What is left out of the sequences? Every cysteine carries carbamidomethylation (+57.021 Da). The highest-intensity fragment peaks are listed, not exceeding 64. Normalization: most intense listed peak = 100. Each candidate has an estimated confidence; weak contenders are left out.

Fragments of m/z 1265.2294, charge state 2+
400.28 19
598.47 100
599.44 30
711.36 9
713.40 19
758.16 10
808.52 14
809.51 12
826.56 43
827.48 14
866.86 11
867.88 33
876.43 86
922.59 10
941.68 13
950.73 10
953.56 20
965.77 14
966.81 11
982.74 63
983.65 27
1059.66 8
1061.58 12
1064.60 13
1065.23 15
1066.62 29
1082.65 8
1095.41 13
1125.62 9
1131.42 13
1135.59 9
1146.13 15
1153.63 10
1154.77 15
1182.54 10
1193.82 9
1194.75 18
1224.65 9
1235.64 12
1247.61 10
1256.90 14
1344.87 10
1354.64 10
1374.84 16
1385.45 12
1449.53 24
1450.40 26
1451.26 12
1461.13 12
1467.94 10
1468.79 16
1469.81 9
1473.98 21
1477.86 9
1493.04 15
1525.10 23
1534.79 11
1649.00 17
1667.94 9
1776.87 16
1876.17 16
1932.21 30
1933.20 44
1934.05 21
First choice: AVVAPILDQLGLELDRIDVVPAGR
P(correct): 90%
Calculated mass: 2528.4326 Da | Precursor mass error: +4.6 ppm | Bond coverage: 7 of 23 | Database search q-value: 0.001 | Residues the ladder does not order: A1-A4, P5-D8, Q9-D15, P21-R24
Ion assignments: 400.28 [y(4)], 598.47 [y(6)], 599.44 [y(6) isotope], 713.40 [y(7)], 808.52 [y(8)-H2O], 826.56 [y(8)], 827.48 [y(8) isotope], 876.43 [y(16)^2+], 982.74 [y(9)], 983.65 [y(9) isotope], 1059.66 [b(11)-H2O], 1095.41 [y(20)^2+], 1193.82 [y(11)-NH3], 1932.21 [b(18)], 1933.20 [b(18) isotope]

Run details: The sample material stems from Cutibacterium granulosum DSM 20700. Digestion protease: trypsin. Spectra were acquired by CID fragmentation; the instrument was Orbitrap Fusion Lumos. Fragment m/z values are accurate only to about 0.5.